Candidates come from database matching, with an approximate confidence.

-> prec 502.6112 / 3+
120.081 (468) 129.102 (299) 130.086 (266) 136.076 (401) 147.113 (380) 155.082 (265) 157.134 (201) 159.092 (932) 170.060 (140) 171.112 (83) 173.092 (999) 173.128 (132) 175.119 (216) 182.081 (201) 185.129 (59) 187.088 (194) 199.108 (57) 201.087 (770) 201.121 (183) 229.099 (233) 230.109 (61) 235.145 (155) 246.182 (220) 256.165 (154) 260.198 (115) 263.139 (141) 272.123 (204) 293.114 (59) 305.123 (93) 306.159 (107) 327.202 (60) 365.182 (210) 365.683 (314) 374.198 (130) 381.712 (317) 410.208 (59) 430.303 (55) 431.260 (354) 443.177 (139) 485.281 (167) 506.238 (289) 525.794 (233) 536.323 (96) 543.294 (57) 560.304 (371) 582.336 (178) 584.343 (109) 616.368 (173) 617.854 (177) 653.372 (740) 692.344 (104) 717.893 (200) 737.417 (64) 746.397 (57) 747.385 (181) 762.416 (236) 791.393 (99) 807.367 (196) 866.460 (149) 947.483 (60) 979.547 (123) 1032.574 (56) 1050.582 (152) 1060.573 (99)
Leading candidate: AEAAIAIEVGEALVK with a sodium ion in place of a proton (+21.982 Da) (unlocalised) - highly likely
Species: Psylliodes chrysocephalus
Matched peaks: 147.113 = y1 | 246.182 = y2 | 430.303 = y4 | 616.368 = y6 | 866.460 = y8 | 979.547 = y9 | 1050.582 = y10 | 525.794 = y10++ | 582.336 = y11++ | 617.854 = y12++ | 653.372 = y13++ | 717.893 = y14++ | 201.087 = b2 | 272.123 = b3 | 791.393 = b8 | 947.483 = b10 | 129.102 = y1-H2O | 130.086 = y1-NH3 | 1032.574 = y10-H2O | 173.092 = a2 | 256.165 = int(AAI) | 327.202 = int(AAIA)

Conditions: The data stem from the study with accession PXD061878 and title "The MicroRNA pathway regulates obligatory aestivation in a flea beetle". The sample originates from Psylliodes chrysocephalus. Digestion protease: trypsin. Fragment spectra were generated by HCD and measured on Q Exactive.